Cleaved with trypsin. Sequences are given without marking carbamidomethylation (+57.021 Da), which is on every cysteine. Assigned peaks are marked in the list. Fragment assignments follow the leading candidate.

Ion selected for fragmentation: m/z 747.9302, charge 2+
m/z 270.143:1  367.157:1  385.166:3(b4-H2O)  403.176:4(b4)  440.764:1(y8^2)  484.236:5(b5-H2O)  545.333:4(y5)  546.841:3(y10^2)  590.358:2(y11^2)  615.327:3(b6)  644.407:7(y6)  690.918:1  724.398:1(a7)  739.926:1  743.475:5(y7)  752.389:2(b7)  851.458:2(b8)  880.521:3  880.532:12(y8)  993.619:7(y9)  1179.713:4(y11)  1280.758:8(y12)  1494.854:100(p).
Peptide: DVTSVIHVVSVAIR
Confidence: firm, 99%
Runners-up: none
Modified residues: none | Precursor mass error: -7.2 ppm | Intensity explained: 96% | Residues whose order the peaks leave open: D1-V2, S10-R14